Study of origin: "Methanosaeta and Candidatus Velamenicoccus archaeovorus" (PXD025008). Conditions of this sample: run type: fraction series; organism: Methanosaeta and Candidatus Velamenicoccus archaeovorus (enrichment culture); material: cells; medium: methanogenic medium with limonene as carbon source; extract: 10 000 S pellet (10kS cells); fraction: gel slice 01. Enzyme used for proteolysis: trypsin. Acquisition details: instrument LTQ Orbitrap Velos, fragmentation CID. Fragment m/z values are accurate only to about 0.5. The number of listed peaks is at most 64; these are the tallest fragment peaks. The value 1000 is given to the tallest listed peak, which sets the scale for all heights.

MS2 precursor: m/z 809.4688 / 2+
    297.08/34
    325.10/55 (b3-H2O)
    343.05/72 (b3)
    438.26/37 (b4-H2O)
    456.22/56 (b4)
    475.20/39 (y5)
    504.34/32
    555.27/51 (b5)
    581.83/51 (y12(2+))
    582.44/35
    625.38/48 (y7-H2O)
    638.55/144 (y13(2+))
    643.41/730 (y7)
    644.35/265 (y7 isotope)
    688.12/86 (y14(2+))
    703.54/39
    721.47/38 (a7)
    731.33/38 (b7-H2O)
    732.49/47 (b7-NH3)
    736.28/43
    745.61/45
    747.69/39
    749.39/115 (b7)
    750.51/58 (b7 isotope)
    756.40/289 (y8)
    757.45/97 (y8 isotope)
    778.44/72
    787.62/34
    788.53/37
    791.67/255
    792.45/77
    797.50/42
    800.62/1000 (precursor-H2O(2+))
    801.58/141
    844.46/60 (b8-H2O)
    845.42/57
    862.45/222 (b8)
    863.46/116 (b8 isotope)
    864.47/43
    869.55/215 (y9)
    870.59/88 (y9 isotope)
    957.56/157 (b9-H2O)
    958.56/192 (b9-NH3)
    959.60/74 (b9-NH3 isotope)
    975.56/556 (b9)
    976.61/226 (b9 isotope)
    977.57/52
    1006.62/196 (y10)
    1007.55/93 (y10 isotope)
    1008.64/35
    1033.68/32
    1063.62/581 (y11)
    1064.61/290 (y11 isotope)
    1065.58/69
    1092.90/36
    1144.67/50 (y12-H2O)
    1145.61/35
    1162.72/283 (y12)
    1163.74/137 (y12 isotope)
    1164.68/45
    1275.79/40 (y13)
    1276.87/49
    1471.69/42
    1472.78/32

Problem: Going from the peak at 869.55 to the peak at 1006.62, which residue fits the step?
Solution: With a residue mass of 137.06, histidine (H) matches the gap of 137.07.

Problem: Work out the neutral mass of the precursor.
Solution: 1616.923 Da, obtained as 2 × (m/z − 1.00728).

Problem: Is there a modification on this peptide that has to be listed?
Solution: None to report.

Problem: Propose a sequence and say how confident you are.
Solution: ENVIVGHLIPAGTGLK
P(correct): 99%
Runners-up: none close

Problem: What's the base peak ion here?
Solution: The annotation at m/z 800.62 is precursor-H2O(2+), which stands for the whole peptide after loss of water.

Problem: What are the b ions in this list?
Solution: b3, b4, b5, b7, b8 and b9.

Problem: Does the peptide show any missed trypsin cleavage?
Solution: It has none.

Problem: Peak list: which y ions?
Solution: y5, y7, y8, y9, y10, y11, y12, y13 and y14.